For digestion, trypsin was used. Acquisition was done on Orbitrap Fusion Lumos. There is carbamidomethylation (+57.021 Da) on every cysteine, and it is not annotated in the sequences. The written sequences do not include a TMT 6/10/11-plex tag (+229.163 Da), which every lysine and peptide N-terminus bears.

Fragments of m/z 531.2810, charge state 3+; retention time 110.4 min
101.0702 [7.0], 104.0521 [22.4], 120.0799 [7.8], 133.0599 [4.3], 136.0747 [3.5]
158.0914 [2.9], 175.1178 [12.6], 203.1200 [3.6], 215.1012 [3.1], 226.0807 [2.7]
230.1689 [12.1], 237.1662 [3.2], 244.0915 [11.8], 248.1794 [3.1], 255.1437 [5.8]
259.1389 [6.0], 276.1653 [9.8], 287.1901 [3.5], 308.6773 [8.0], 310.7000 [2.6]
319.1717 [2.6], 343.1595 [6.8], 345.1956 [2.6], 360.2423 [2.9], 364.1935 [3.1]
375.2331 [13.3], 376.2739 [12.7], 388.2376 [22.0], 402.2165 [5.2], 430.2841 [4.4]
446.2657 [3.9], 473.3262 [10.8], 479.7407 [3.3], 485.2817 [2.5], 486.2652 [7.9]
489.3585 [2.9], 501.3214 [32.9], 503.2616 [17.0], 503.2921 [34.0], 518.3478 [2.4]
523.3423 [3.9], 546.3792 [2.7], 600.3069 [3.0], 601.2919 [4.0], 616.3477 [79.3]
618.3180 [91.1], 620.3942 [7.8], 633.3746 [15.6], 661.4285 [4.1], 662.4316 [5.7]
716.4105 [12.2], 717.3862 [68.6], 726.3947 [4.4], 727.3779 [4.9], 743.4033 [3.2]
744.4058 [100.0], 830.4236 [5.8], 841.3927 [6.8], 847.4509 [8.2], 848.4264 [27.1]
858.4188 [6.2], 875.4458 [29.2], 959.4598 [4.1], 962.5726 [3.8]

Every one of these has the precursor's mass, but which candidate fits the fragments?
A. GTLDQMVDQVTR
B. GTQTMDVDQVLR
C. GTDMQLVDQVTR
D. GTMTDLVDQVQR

GTLDQMVDQVTR, candidate A.

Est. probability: 0.99
Ions assigned: 101.0702 imm Q, 104.0521 imm M, 158.0914 y1-NH3, 175.1178 y1, 215.1012 int. VD, 230.1689 tag ion, 244.0915 int. DQ, 259.1389 y2-NH3, 276.1653 y2, 287.1901 b1, 343.1595 int. VDQ, 360.2423 a2, 375.2331 y3, 388.2376 b2, 473.3262 a3, 479.7407 y8-H2O++, 485.2817 y4-H2O, 486.2652 y4-NH3, 501.3214 b3, 503.2921 y4, 600.3069 y5-H2O, 601.2919 y5-NH3, 616.3477 b4, 618.3180 y5, 716.4105 a5, 717.3862 y6, 726.3947 b5-H2O, 727.3779 b5-NH3, 744.4058 b5, 847.4509 a6, 848.4264 y7, 858.4188 b6-NH3, 875.4458 b6, 959.4598 y8-NH3